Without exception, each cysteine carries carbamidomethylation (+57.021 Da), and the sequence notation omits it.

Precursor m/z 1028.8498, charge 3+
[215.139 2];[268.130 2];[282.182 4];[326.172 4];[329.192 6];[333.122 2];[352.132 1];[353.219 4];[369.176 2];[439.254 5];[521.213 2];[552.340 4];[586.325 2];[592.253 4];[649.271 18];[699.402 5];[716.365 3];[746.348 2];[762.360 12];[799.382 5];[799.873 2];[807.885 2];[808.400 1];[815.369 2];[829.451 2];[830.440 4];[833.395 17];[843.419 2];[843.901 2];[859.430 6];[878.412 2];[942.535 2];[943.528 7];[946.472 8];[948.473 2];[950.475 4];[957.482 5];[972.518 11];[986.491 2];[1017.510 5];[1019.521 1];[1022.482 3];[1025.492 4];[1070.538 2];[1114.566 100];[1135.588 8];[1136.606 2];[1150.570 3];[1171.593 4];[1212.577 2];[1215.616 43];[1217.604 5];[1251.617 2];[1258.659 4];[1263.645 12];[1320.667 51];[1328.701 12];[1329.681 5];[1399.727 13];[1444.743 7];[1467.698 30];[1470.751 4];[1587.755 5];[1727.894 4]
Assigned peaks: 215.139 IT internal, 282.182 PAL internal, 326.172 b3, 333.122 QGM(ox) internal, 352.132 GM(ox)F internal, 353.219 PALA internal, 439.254 b4, 521.213 y4, 552.340 b5, 586.325 PDLLF internal, 592.253 y5, 649.271 y6, 699.402 b6, 746.348 PDLLFC internal, 762.360 y7, 815.369 y8-18, 833.395 y8, 859.430 b7, 946.472 y9, 972.518 b8, 1017.510 y10, 1114.566 y11, 1135.588 b9, 1215.616 y12, 1263.645 b10, 1320.667 b11, 1328.701 y13, 1399.727 y14, 1467.698 b12, 1470.751 y15
Sequences that fit: {"IPDLLFCLYQGM(ox)FAAITPALAIGACADR": "very strong, 99%"}
Mods: oxidation on M12
Molecular formula: C139H218N34O39S3
Calculated monoisotopic mass: 3083.5283 Da
Intensity explained: 79%
Bonds covered: 22 of 27
Protein's organism: Sordaria macrospora
Neutral mass: 3083.528 Da
Order not shown by the fragments: I1-D3, C25-R28

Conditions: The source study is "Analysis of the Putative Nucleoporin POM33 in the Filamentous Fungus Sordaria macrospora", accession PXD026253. Organism: Sordaria macrospora. Conditions of this sample: material: mycelium; medium: biomalt maize medium (BMM), liquid; time: 3 days growth; extract: anti-TagRFP-T pulldown, in-gel tryptic digest. Cleaved with trypsin. Instrument of acquisition: Q Exactive HF. Charge deconvolution was applied to those fragments whose charge was readable.